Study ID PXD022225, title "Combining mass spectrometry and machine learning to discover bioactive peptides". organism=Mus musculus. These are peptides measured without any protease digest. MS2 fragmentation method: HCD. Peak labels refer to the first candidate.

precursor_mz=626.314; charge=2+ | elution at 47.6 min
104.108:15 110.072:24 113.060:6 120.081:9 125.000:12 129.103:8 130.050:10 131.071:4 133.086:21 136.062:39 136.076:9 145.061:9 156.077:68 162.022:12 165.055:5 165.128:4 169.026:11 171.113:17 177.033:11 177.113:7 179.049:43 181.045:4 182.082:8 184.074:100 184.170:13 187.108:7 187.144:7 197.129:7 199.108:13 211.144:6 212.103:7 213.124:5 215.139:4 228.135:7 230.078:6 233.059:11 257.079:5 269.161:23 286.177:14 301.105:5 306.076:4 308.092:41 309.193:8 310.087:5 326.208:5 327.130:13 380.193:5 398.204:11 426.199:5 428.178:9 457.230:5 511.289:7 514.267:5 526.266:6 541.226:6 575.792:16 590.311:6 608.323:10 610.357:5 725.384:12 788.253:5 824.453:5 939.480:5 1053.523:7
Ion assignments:
y_1	156.077
y_2	269.161
y_3	398.204
y_4	511.289
y_5	610.357
y_6	725.384
y_7	824.453
y_8	939.480
y_9	1053.523
y_10++	575.792
b_2	199.108
b_4	428.178
y_3-H2O	380.193
a_2	171.113
int(PND)	327.130
int(PNDV)	426.199
int(DVIE)	457.230
int(PNDVD)	541.226
immonium H	110.072
Rank 1: TPNDVDVIELH
Certainty: 99%
Modifications: none | Formula: C54H86N14O20 | Calculated mass: 1250.6143 Da | Bond coverage: 10 of 10 | Protein match: Sterol carrier protein 2 (Scp2, P32020) | Position in protein: 295-305 | Order not shown by the fragments: none